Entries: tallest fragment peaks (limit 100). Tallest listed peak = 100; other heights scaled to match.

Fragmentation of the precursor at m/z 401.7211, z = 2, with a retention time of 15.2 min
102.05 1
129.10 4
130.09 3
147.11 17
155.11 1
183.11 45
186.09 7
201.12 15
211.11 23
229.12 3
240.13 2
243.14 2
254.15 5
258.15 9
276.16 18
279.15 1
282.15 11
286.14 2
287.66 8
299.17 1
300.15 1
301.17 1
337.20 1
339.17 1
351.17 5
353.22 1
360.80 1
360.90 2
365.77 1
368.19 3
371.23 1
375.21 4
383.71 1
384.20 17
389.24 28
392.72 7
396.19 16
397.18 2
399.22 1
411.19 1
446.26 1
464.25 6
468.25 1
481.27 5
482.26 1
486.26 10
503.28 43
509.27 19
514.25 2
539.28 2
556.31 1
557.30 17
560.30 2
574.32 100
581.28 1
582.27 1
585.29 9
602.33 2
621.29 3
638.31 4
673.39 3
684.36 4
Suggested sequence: EVANIEK
Reliability: fairly high
Other contenders: nothing close
Modifications: none | Formula: C34H59N9O13 | Error: +5.5 ppm | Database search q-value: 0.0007 | Protein: Clathrin light chain (CEY00_Acc13822, A0A2R6QX42) | Protein positions: 205-211 | Species: Actinidia chinensis | Precursor neutral mass: 801.428 Da | Residues whose order the peaks leave open: none
Matched peaks: 574.32: y(5); 503.28: y(4); 389.24: y(3); 211.11: b(2)-H2O; 509.27: b(5)-H2O; 276.16: y(2); 557.30: y(5)-NH3; 147.11: y(1); 396.19: b(4)-H2O; 201.12: a(2); 282.15: b(3)-H2O; 486.26: y(4)-NH3; 258.15: y(2)-H2O; 287.66: y(5)^2; 392.72: precursor-H2O^2; 186.09: int(AN); 638.31: b(6)-H2O; 129.10: y(1)-H2O; 673.39: y(6); 229.12: b(2); 130.09: y(1)-NH3; 397.18: b(4)-NH3; 243.14: y(4)-H2O^2; 371.23: y(3)-H2O; 556.31: y(5)-H2O; 102.05: a(1); 279.15: y(5)-NH3^2; 299.17: int(ANI); 300.15: b(3); 337.20: y(6)^2

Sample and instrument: The specimen is from Actinidia chinensis. EVs pelleted by ultracentrifugation (100000 g) from germination medium, lysed in RIPA, S-trap trypsin digestion, RP-HPLC (C18 microflow) on TripleTOF 6600+, data-dependent acquisition (Top 30). Peptides were produced with trypsin as the protease. The experiment used TripleTOF 6600 as its mass spectrometer.